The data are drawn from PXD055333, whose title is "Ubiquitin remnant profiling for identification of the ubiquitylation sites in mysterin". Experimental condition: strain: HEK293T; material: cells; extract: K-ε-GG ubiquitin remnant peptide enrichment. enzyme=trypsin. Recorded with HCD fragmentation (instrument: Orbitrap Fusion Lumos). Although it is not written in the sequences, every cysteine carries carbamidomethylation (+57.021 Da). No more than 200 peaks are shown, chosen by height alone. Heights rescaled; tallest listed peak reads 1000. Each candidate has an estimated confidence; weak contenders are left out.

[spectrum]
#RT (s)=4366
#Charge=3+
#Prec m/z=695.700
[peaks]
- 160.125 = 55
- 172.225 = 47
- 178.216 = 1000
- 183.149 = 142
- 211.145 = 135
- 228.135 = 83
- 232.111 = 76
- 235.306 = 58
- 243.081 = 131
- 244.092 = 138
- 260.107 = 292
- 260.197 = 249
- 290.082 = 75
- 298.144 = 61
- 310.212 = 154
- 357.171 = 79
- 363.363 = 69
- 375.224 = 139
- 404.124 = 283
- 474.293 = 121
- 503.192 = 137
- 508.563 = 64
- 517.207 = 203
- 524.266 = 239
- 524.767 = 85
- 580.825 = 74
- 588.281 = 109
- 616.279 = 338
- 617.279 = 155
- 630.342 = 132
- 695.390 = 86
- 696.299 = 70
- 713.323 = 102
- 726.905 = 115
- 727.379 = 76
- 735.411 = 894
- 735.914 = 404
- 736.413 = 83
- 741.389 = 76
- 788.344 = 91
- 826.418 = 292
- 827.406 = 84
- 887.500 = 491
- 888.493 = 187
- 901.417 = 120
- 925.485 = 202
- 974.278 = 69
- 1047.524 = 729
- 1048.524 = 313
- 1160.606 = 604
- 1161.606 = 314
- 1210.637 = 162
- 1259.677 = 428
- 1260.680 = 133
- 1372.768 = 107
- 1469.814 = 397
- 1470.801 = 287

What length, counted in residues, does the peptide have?
17 residues.

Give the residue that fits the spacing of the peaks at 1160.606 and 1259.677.
Measured gap 99.071 versus residue mass 99.068: a match to valine (V).

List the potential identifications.
VCENIPIVLCGNK[GG]VDIK
Conf.: very strong, 99%
Other candidates: none close

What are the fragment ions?
mz,ion
735.411,y12²⁺
1047.524,y8
1160.606,y9
887.500,y7
1259.677,y10
735.914,y12²⁺+i
1469.814,y12
616.279,b5
1161.606,y9+i
1048.524,y8+i
260.107,b2
826.418,b7
404.124,int. CEN
260.197,y2
524.266,y8²⁺
517.207,int. CENI
925.485,b8
617.279,b5+i
310.212,int. PIV
183.149,int. IP-CO
375.224,y3
244.092,int. EN
503.192,b4
211.145,int. IP
1260.680,y10+i
630.342,y10²⁺
474.293,y4
726.905,y12-NH3²⁺
588.281,a5
1372.768,y11
713.323,b6
524.767,y8²⁺+i
228.135,int. NI
736.413,y12²⁺+2i
232.111,a2
290.082,int. CE

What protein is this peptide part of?
GTP-binding nuclear protein Ran (RAN, P62826), residues 111 to 127.